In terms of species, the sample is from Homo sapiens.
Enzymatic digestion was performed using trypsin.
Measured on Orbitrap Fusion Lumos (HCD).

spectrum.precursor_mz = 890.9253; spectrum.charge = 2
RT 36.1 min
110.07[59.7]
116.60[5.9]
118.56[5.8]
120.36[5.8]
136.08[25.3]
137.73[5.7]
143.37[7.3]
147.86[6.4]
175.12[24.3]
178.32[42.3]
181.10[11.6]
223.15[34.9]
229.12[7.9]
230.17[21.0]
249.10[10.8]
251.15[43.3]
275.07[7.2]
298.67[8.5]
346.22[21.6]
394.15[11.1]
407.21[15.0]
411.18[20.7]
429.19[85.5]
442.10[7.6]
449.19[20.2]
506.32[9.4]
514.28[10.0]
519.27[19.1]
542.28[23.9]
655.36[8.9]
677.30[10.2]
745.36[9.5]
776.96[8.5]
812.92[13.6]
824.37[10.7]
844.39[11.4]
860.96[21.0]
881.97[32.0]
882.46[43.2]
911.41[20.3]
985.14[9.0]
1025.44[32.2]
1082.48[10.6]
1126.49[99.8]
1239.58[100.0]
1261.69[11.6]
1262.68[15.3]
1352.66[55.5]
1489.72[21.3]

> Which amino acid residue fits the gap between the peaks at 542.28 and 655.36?
The difference is 113.08, which corresponds to leucine or isoleucine (L/I), residue mass 113.08.

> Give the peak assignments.
110.07 = imm(H), 136.08 = imm(Y), 175.12 = y1, 223.15 = internal HL-CO, 229.12 = internal VE, 251.15 = internal HL, 411.18 = b3-H2O, 429.19 = b3, 449.19 = y3, 542.28 = b4, 655.36 = b5, 677.30 = y5, 745.36 = y12^2, 824.37 = y6, 911.41 = y7, 1025.44 = y8, 1126.49 = y9, 1239.58 = y10, 1352.66 = y11, 1489.72 = y12

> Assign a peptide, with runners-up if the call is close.
YQHLITNSFVEC[Carbamidomethyl]NR (prob. 0.99)